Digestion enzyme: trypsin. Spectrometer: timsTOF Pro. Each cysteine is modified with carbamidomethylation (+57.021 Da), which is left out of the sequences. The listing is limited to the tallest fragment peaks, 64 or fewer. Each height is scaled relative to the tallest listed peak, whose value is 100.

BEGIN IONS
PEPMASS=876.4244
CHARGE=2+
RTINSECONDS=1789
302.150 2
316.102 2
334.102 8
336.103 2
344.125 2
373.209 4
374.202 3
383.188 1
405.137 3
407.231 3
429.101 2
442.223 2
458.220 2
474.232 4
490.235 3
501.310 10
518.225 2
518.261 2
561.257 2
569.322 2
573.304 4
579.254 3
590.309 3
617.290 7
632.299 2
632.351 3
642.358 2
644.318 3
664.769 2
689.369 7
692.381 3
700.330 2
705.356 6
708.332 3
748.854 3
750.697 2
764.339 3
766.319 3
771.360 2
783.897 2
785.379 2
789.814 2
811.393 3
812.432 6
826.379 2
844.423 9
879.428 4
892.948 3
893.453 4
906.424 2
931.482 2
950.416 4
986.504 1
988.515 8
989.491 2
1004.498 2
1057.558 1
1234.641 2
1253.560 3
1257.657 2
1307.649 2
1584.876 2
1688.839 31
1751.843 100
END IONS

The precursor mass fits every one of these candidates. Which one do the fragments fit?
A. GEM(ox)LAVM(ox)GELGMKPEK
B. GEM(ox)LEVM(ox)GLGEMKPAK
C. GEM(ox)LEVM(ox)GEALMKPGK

Candidate A: GEM(ox)LAVM(ox)GELGMKPEK.

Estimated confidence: 0.99
Peak assignments: 1751.843 parent, 501.310 y_4, 844.423 parent-64^2, 988.515 y_9, 334.102 b_3, 689.369 y_6, 617.290 b_6, 373.209 y_3, 644.318 y_12-18^2, 764.339 b_7, 632.351 y_5, 490.235 a_5, 931.482 y_8, 1234.641 y_11, 316.102 b_3-18, 518.225 b_5